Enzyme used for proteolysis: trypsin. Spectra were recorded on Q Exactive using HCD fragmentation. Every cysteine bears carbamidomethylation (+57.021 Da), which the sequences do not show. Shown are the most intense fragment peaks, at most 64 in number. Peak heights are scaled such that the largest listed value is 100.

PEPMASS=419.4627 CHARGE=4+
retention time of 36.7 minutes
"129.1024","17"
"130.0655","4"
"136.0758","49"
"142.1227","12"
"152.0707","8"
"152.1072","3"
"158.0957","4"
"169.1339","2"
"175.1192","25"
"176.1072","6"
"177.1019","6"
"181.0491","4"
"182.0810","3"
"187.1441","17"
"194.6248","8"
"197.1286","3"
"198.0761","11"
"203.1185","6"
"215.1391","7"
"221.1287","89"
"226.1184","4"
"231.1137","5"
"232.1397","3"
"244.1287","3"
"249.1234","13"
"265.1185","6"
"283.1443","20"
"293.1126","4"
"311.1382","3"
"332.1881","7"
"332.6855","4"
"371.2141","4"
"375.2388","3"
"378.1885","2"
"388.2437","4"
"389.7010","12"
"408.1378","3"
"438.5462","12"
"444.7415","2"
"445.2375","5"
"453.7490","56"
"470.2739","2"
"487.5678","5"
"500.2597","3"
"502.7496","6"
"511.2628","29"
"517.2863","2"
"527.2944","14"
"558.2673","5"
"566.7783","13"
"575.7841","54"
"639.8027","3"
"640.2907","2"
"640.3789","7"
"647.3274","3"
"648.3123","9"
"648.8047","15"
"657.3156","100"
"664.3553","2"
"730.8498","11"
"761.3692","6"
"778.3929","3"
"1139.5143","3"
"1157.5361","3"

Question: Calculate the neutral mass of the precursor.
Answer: It comes to 1673.822 Da, via (m/z − 1.00728) × 4.

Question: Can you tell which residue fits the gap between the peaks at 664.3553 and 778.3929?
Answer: The gap comes to 114.0376. The residue that fits is asparagine (N), residue mass 114.0429.

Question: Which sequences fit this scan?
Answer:
1. ITFYEDKNFQ(deam)GRR | 99%

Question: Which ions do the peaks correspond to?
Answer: 136.0758 immonium Y, 175.1192 y1, 187.1441 a2, 194.6248 y3++, 197.1286 b2-H2O, 215.1391 b2, 221.1287 internal-TF-CO, 231.1137 internal-TF-H2O, 244.1287 internal-DK, 249.1234 internal-TF, 265.1185 internal-YE-CO, 283.1443 internal-FY-CO, 293.1126 internal-YE, 311.1382 internal-FY, 371.2141 y3-NH3, 388.2437 y3, 389.7010 y6++, 408.1378 internal-YED, 438.5462 y10+++, 445.2375 y7-NH3++, 453.7490 y7++, 487.5678 y11+++, 500.2597 y4-NH3, 502.7496 y8-NH3++, 511.2628 y8++, 517.2863 y4, 566.7783 y9-H2O++, 575.7841 y9++, 647.3274 y5-NH3, 648.3123 y10-H2O++, 648.8047 y10-NH3++, 657.3156 y10++, 664.3553 y5, 730.8498 y11++, 761.3692 y6-NH3, 778.3929 y6

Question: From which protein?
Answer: Gamma-crystallin S (CRYGS, P22914), residues 8 to 20.

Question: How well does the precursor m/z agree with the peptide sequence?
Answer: Calculated m/z 419.4613 implies an error of +3.3 ppm.

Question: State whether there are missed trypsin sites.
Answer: 2, C-terminal to K7 and R12.